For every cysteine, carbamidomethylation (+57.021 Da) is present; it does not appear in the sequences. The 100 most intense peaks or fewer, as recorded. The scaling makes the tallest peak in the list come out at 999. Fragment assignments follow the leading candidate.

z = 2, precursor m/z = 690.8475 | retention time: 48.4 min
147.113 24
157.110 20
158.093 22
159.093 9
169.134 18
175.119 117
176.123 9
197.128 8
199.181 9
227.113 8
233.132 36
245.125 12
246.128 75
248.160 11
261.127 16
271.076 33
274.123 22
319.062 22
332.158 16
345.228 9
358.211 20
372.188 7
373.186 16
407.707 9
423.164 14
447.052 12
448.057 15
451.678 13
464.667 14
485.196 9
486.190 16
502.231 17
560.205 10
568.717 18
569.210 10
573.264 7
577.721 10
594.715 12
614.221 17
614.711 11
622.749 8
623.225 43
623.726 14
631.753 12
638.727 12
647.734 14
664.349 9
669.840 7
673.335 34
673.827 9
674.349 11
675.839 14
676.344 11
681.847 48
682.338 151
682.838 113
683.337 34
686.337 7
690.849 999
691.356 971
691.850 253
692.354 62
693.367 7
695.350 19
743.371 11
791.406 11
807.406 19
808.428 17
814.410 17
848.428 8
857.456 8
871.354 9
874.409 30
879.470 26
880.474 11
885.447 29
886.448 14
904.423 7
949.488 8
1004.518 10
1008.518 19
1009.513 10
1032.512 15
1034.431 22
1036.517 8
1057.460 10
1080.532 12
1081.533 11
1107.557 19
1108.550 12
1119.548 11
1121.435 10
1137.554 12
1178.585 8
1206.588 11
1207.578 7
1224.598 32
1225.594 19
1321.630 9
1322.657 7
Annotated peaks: 175.119 -> y1, 695.350 -> y7, 808.428 -> y8, 879.470 -> y9, 1008.518 -> y10, 1137.554 -> y11, 1224.598 -> y12, 373.186 -> b3, 502.231 -> b4, 573.264 -> b5, 686.337 -> b6, 743.371 -> b7, 372.188 -> b7 2+, 814.410 -> b8, 407.707 -> b8 2+, 885.447 -> b9, 1032.512 -> b10, 1119.548 -> b11, 1206.588 -> b12, 157.110 -> y1-H2O, 158.093 -> y1-NH3, 245.125 -> y2-NH3, 332.158 -> y3-NH3, 791.406 -> y8-NH3, 227.113 -> b2-NH3, 485.196 -> b4-NH3, 857.456 -> a9, 1004.518 -> a10, 1178.585 -> a12, 681.847 -> parent-H2O 2+, 682.338 -> parent-NH3 2+, 690.849 -> parent 2+, 176.123 -> y1 iso1, 682.838 -> parent-NH3 2+ iso1, 683.337 -> parent-NH3 2+ iso2, 691.356 -> parent 2+ iso1, 880.474 -> y9 iso1, 886.448 -> b9 iso1, 1009.513 -> y10 iso1, 1225.594 -> y12 iso1
Match: RSEEALGAAFSSR - 99%
Molecular formula: C57H93N19O21 | Monoisotopic mass: 1379.6793 Da | Mass error: +0.8 ppm | Matched intensity: 71% | Bonds covered: 12 of 12 | Source protein: Eukaryotic initiation factor 5C (778502, A0FDQ2) | Protein positions: 225-237

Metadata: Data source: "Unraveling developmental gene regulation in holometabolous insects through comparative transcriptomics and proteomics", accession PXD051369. The sample material stems from Bombyx mori. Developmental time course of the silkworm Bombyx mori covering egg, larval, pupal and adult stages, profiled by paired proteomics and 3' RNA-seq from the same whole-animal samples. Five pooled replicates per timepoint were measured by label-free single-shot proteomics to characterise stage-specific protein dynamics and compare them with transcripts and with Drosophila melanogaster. Proteolysis was carried out with trypsin. Fragment spectra were generated by HCD and measured on Orbitrap Exploris 480.